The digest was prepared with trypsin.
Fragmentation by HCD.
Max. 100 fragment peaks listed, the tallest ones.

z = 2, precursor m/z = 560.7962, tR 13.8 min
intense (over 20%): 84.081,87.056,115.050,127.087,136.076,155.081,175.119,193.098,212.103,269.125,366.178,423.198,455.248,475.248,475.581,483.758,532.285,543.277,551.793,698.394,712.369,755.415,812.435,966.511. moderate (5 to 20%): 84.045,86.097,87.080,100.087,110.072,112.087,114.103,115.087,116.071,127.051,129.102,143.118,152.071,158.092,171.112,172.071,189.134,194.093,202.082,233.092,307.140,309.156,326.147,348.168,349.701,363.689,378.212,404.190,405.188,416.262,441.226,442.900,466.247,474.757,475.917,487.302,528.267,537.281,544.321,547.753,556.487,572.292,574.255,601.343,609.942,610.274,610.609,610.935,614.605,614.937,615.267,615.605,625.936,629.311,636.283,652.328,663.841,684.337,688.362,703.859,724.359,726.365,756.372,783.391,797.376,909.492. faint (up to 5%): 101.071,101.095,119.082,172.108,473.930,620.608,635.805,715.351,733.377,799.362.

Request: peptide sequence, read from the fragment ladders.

Precursor m/z = 560.7962, charge = 2+, neutral mass = 1119.578 Da.

y ions read from the C-terminal end; the starting point is water plus a proton (19.018):
y? 189.134: +170.116 = a gap (could be A + V, or G + L/I, in either order)
y? 416.262: +227.128 = a gap (could be A + R, or L/I + N, or Q + V, in either order)
y? 487.302: +71.040 = A
y? 544.321: +57.019 = G
y? 601.343: +57.022 = G
y? 698.394: +97.051 = P
y? 755.415: +57.021 = G
y? 812.435: +57.020 = G
y? 909.492: +97.057 = P
y? 966.511: +57.019 = G
Going from the last y ion to the whole peptide (MH+): 154.07 = a gap (could be G + P, in either order)

In the b series, reading runs from the N-terminus and begins at a proton (1.007):
b2 155.081: +154.074 = a gap (could be G + P, in either order)
b3 212.103: +57.022 = G
b4 309.156: +97.053 = P
b5 366.178: +57.022 = G
b6 423.198: +57.020 = G

Result: <gap 154.074>GPGGPGGA<gap 227.128><gap 170.116>, incomplete where a mass is shown.

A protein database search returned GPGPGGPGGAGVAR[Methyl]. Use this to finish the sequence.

- GP: calculated 154.074, observed 154.074
- GVA: calculated 227.127, observed 227.128
- R[Methyl]: calculated 170.117, observed 170.116
Peptide mass: 1119.579 Da (calculated).

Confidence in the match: high, 99%
Interpreted peaks: GG-CO internal = 87.056, GG internal = 115.050, a2+ = 127.087, VA-CO internal = 143.118, b2+ = 155.081, VA internal = 171.112, y1-NH3+ = 172.108, y1+ = 189.134, b3-H2O+ = 194.093, b3+ = 212.103, GPGG internal = 269.125, b4+ = 309.156, b5-H2O+ = 348.168, y8++ = 349.701, b5+ = 366.178, y9++ = 378.212, b6-H2O+ = 405.188, y4+ = 416.262, b6+ = 423.198, y11++ = 455.248, y12-NH3++ = 475.248, y12++ = 483.758, y5+ = 487.302, y13++ = 532.285, y6+ = 544.321, prec-H2O++ = 551.793, y7+ = 601.343, y8+ = 698.394, y9+ = 755.415, y10+ = 812.435, y11+ = 909.492, y12+ = 966.511